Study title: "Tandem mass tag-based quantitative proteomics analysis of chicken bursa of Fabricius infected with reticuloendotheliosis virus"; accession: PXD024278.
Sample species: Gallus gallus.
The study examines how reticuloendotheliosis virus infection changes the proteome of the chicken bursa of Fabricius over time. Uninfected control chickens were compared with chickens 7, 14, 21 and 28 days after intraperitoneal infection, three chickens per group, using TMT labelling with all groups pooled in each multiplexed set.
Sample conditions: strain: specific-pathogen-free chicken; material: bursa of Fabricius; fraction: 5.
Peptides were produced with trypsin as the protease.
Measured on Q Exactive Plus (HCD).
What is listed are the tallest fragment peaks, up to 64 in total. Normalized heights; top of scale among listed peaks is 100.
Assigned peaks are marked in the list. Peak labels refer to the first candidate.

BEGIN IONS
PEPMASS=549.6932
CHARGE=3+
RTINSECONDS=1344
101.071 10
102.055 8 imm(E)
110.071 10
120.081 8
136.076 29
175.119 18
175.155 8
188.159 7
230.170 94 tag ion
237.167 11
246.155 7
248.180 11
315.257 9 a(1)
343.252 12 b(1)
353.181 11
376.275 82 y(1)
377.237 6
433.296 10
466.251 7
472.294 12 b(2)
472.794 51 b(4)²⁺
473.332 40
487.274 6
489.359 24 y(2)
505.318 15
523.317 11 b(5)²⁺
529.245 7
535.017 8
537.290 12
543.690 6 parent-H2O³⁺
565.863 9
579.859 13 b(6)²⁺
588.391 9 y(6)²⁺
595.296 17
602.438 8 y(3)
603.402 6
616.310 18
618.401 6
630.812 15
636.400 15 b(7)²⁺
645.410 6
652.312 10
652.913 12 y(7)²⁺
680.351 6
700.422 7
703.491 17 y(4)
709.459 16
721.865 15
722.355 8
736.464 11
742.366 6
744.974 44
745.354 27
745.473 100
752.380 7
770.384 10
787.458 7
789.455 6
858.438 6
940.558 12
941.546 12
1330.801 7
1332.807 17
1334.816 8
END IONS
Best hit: [TMT6plex]-LEK[TMT6plex]DTLLK[TMT6plex], 99%
Mods: a TMT 6/10/11-plex tag on the N-terminus, a TMT 6/10/11-plex tag on K3 and a TMT 6/10/11-plex tag on K8; Calculated monoisotopic mass: 1646.0587 Da; Precursor mass error: -0.6 ppm; Intensity explained: 37%; Source protein: Early endosome antigen 1 (EEA1, A0A8V0YKN1); Location: 885-892; Measured neutral mass: 1646.058 Da